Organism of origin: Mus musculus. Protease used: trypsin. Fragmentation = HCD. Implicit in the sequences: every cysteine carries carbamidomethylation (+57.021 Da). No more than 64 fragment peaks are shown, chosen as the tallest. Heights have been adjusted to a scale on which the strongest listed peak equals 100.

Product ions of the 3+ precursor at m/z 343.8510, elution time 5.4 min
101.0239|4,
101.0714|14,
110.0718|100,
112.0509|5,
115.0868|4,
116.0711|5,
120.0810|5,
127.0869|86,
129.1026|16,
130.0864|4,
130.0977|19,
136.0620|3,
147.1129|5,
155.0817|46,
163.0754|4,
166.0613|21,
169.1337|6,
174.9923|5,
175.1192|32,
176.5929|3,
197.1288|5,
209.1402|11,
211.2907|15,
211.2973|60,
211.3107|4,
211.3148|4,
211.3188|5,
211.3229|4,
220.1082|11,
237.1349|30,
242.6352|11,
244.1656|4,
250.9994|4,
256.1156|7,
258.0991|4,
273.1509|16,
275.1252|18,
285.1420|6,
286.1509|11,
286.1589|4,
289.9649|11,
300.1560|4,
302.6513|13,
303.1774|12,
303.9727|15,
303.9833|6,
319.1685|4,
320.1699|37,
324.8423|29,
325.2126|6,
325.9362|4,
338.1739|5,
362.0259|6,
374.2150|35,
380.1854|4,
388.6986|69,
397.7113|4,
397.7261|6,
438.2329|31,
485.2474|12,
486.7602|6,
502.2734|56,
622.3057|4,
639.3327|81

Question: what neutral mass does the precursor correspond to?
From (m/z − 1.00728) × 3 we get 1028.531 Da.

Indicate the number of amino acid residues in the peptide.
Its length is 9 residues.

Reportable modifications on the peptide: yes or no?
Negative.

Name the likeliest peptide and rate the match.
#1 GPVHHQAQR (0.99)

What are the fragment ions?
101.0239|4 none,
101.0714|14 immonium Q,
110.0718|100 immonium H,
112.0509|5 none,
115.0868|4 none,
116.0711|5 none,
120.0810|5 none,
127.0869|86 a2,
129.1026|16 none,
130.0864|4 none,
130.0977|19 none,
136.0620|3 none,
147.1129|5 none,
155.0817|46 b2,
163.0754|4 none,
166.0613|21 none,
169.1337|6 int. PV-CO,
174.9923|5 none,
175.1192|32 y1,
176.5929|3 none,
197.1288|5 int. PV,
209.1402|11 int. VH-CO,
211.2907|15 none,
211.2973|60 none,
211.3107|4 none,
211.3148|4 none,
211.3188|5 none,
211.3229|4 none,
220.1082|11 none,
237.1349|30 int. VH,
242.6352|11 none,
244.1656|4 none,
250.9994|4 none,
256.1156|7 none,
258.0991|4 none,
273.1509|16 none,
275.1252|18 int. HH,
285.1420|6 none,
286.1509|11 y2-NH3,
286.1589|4 none,
289.9649|11 none,
300.1560|4 none,
302.6513|13 none,
303.1774|12 y2,
303.9727|15 none,
303.9833|6 none,
319.1685|4 none,
320.1699|37 y5++,
324.8423|29 y8+++,
325.2126|6 none,
325.9362|4 none,
338.1739|5 prec-NH3+++,
362.0259|6 none,
374.2150|35 y3,
380.1854|4 y6-NH3++,
388.6986|69 y6++,
397.7113|4 none,
397.7261|6 none,
438.2329|31 y7++,
485.2474|12 y4-NH3,
486.7602|6 y8++,
502.2734|56 y4,
622.3057|4 y5-NH3,
639.3327|81 y5